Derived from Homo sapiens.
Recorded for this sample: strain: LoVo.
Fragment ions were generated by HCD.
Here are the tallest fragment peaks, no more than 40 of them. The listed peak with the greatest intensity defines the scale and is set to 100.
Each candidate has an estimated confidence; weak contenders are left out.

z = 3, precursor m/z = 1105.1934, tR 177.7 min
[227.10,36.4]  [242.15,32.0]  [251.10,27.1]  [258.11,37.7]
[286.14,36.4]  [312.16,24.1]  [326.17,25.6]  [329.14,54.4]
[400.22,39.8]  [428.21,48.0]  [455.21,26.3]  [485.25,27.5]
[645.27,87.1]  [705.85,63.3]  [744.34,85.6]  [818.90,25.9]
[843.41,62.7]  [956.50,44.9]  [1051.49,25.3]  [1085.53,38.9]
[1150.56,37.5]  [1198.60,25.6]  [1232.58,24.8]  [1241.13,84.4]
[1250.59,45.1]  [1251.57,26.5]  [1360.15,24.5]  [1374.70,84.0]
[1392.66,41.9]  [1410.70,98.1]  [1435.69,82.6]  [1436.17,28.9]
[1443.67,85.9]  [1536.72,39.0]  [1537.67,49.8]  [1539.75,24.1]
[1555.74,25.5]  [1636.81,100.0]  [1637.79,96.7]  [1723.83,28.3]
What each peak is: y5+ at 485.25 | y6+ at 645.27 | y7+ at 744.34 | y8+ at 843.41 | y9+ at 956.50 | y10+ at 1085.53 | y11+ at 1198.60 | y13+ at 1410.70 | y13++ at 705.85 | y14+ at 1539.75 | y15+ at 1636.81 | y15++ at 818.90 | y16+ at 1723.83 | y26++ at 1443.67 | y28++ at 1536.72 | b3+ at 242.15 | b5+ at 428.21 | b29++ at 1555.74 | a5+ at 400.22 | internal EP at 227.10 | internal VGE at 286.14 | internal PDL at 326.17 | internal EPDL at 455.21
Best match: AAVGEPAFLSEEFQNSPEPDLEIVVC(cam)SGHGK, 90%
Modifications: carbamidomethylation on C26
Chemical formula: C145H221N37O50S
Matched intensity: 58%
Source protein: Cleavage and polyadenylation specificity factor subunit 1 (CPSF1, Q10570)
Species: Homo sapiens
Order not fixed by the main ion series: A1-V3, G4-E5, P6-N15, P19-D20, S27-H29, G30-K31